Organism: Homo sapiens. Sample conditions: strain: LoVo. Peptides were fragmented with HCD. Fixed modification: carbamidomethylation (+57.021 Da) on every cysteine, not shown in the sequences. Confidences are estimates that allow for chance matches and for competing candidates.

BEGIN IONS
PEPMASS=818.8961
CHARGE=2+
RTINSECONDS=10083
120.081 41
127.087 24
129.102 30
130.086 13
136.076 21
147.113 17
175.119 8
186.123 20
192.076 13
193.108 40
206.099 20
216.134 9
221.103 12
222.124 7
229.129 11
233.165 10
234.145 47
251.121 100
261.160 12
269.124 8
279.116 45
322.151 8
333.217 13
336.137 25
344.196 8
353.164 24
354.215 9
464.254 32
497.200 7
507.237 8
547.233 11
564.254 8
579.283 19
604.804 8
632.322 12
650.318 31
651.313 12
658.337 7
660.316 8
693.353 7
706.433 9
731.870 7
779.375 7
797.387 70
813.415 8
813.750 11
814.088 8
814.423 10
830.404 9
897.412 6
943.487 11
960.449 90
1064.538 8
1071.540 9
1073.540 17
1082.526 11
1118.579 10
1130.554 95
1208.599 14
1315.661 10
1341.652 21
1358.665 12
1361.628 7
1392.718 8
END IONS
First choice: [+43.0058]-MFGKGIYFADMVSK
Posterior probability: 70%
Close rivals: MFGK[+43.0058]GIYFADMVSK [30%]
The peaks do not settle the modification site.
Species: Homo sapiens
Assignments, taking the likeliest candidate: 147.113 [y(1) +K], 234.145 [y(2) +S], 333.217 [y(3) +V], 464.254 [y(4) +M], 579.283 [y(5) +D], 650.318 [y(6) +A], 797.387 [y(7) +F], 960.449 [y(8) +Y], 1073.540 [y(9) +I], 1130.554 [y(10) +G], 1315.661 [y(12) +GK], 658.337 [y(12)^2], 731.870 [y(13)^2 +F], 507.237 [b(4)], 564.254 [b(5) +G], 129.102 [y(1)-H2O], 130.086 [y(1)-NH3], 216.134 [y(2)-H2O], 779.375 [y(7)-H2O], 547.233 [b(5)-NH3], 660.316 [b(6)-NH3], 186.123 [int GK], 497.200 [int YFAD], 120.081 [imm. F], 136.076 [imm. Y]